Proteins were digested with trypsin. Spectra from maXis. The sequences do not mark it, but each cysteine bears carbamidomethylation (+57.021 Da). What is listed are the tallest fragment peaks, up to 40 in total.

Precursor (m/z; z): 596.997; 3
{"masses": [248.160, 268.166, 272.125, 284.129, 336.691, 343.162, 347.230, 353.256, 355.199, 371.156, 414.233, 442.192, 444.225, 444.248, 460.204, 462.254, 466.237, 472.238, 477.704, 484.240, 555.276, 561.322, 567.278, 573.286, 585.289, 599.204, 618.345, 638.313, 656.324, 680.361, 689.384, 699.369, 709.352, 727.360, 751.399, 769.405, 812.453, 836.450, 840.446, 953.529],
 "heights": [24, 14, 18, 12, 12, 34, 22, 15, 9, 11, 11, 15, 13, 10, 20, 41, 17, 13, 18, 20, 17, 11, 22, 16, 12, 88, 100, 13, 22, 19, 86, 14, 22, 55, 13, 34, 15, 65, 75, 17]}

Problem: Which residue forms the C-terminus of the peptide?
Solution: Lysine [K].

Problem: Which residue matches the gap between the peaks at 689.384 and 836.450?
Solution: A difference of 147.066 is observed; it matches phenylalanine (F), residue mass 147.068.

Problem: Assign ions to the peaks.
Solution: {"y2": 248.160, "y3": 347.230, "y4": 462.254, "y5": 561.322, "y6": 618.345, "y7": 689.384, "y8": 836.450, "b3": 268.166, "b8": 769.405, "b9": 840.446, "b10": 953.529, "y4-H2O": 444.248, "b7-H2O": 680.361, "b8-H2O": 751.399, "a9": 812.453, "internal GVD": 272.125, "internal AGVD": 343.162, "internal PGIS": 355.199, "internal PGISE": 484.240, "internal PGISET": 585.289}

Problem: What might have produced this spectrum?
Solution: LPGISETAAIFAGVDVTK
Certainty: 99%
Also possible: -

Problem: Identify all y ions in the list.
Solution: y2, y3, y4, y5, y6, y7 and y8.

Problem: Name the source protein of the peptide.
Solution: Succinate dehydrogenase [ubiquinone] flavoprotein subunit 1, mitochondrial (SDH1-1, O82663), residues 369 to 386.

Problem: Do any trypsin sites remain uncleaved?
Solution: None were missed.

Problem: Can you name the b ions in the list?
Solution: b3, b8, b9 and b10.